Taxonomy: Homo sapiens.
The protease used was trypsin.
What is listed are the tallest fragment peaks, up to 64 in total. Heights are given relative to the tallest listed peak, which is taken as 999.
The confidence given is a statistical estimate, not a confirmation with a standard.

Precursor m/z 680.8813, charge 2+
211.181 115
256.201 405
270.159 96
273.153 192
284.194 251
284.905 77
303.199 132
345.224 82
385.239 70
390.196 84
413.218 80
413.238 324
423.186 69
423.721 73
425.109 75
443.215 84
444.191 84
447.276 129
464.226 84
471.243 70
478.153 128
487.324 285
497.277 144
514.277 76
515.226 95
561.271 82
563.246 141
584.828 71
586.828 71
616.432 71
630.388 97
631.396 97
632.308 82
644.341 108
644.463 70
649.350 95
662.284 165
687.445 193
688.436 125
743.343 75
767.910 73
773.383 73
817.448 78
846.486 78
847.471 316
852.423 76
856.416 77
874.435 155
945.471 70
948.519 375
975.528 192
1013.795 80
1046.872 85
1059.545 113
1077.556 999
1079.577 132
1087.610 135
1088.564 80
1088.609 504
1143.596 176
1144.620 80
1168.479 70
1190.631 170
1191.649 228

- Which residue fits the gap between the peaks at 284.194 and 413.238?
  The separation is 129.044, consistent with glutamate (E) at residue mass 129.043.

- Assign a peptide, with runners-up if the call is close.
  [+57.0215]-LLETC[+57.0215]SIALVGK 85%

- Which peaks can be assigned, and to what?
  1077.556 y10, 256.201 a2, 948.519 y9, 413.238 b3, 847.471 y8, 487.324 y5, 284.194 b2, 687.445 y7, 1190.631 y11, 874.435 b7, 303.199 y3, 1059.545 y10-H2O, 856.416 b7-H2O, 514.277 b4, 743.343 b6-H2O, 586.828 y11-H2O^2, 385.239 a3, 945.471 b8

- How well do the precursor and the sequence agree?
  The m/z should be 680.8789 in theory, so the error is +3.6 ppm.